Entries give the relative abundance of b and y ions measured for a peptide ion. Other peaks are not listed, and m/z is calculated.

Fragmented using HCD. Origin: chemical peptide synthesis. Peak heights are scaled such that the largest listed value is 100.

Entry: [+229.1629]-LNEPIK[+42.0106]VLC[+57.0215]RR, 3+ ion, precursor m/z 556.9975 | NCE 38
175.119;43.0 [y(1)] 302.671;2.0 [y(4)^2] 343.254;14.0 [b(1)] 457.297;26.0 [b(2)] 483.795;5.0 [b(6)^2] 542.326;51.0 [y(8)^2]
586.340;100.0 [b(3)] 606.848;4.0 [y(9)^2] 663.869;14.0 [y(10)^2] 683.393;7.0 [b(4)] 703.403;4.0 [y(5)] 796.477;24.0 [b(5)]
873.509;3.0 [y(6)] 966.582;8.0 [b(6)] 1065.651;5.0 [b(7)]

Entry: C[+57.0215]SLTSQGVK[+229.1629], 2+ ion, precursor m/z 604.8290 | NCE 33
248.070;35.0 [b(2)] 361.154;30.0 [b(3)] 376.276;80.0 [y(1)] 462.202;15.0 [b(4)] 475.344;15.0 [y(2)] 532.366;100.0 [y(3)]
660.424;34.0 [y(4)] 747.456;74.0 [y(5)] 848.504;61.0 [y(6)] 961.588;9.0 [y(7)]

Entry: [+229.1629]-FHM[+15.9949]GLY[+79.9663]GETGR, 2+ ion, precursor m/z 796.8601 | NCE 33
175.119;50.0 [y(1)] 232.140;17.0 [y(2)] 333.188;71.0 [y(3)] 377.239;100.0 [b(1)] 514.298;66.0 [b(2)] 519.252;9.0 [y(5)]
608.744;18.0 [y(10)^2] 630.770;7.0 [b(8)^2] 661.333;15.0 [b(3)] 762.282;13.0 [y(6)] 831.438;12.0 [b(5)] 932.387;57.0 [y(8)]
1074.468;9.0 [b(6)] 1079.423;12.0 [y(9)] 1216.482;16.0 [y(10)] 1260.532;14.0 [b(8)] 1418.601;9.0 [b(10)]

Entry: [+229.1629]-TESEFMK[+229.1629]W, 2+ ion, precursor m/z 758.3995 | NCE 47
331.218;34.0 [b(1)] 460.260;48.0 [b(2)] 547.292;40.0 [b(3)] 562.355;17.0 [y(2)] 676.335;100.0 [b(4)] 693.396;11.0 [y(3)]
823.404;40.0 [b(5)] 840.464;8.0 [y(4)] 954.444;9.0 [b(6)]

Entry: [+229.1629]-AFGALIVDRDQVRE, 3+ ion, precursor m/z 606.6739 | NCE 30
401.712;100.0 [y(6)^2] 531.289;40.0 [y(4)] 576.334;40.0 [b(4)] 644.367;60.0 [b(10)^2] 689.418;60.0 [b(5)]

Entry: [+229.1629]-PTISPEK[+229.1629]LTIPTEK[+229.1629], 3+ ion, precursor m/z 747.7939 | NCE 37
352.213;4.0 [y(4)^2] 376.276;18.0 [y(1)] 428.271;11.0 [b(2)] 505.318;7.0 [y(2)] 541.355;13.0 [b(3)] 606.366;25.0 [y(3)]
628.387;16.0 [b(4)] 662.916;20.0 [b(8)^2] 694.450;11.0 [y(8)^2] 703.419;100.0 [y(4)] 713.440;56.0 [b(9)^2] 769.982;37.0 [b(10)^2]
807.498;17.0 [y(10)^2] 816.503;11.0 [y(5)] 851.014;16.0 [y(11)^2] 854.482;7.0 [b(6)] 869.032;2.0 [b(12)^2] 907.556;5.0 [y(12)^2]
917.551;12.0 [y(6)] 933.553;4.0 [b(13)^2] 958.079;4.0 [y(13)^2] 1030.635;6.0 [y(7)] 1211.740;1.0 [b(7)] 1425.872;2.0 [b(9)]
1538.956;3.0 [b(10)] 1613.988;2.0 [y(10)]

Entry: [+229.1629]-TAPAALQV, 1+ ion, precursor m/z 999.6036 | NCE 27
246.145;3.0 [y(2)] 331.218;21.0 [b(1)] 359.229;3.0 [y(3)] 402.255;98.0 [b(2)] 430.266;1.0 [y(4)] 499.308;5.0 [b(3)]
570.345;36.0 [b(4)] 598.356;62.0 [y(6)] 641.382;82.0 [b(5)] 669.393;24.0 [y(7)] 754.466;100.0 [b(6)] 882.525;79.0 [b(7)]

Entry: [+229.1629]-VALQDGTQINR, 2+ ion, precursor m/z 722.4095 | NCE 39
175.119;29.0 [y(1)] 289.162;7.0 [y(2)] 329.239;48.0 [b(1)] 400.276;44.0 [b(2)] 402.246;5.0 [y(3)] 513.360;32.0 [b(3)]
530.305;3.0 [y(4)] 631.352;2.0 [y(5)] 641.418;19.0 [b(4)] 688.374;100.0 [y(6)] 756.445;34.0 [b(5)] 803.401;11.0 [y(7)]
813.467;8.0 [b(6)] 914.514;10.0 [b(7)] 931.459;9.0 [y(8)] 1042.573;10.0 [b(8)] 1044.543;10.0 [y(9)] 1115.580;28.0 [y(10)]
1155.657;2.0 [b(9)]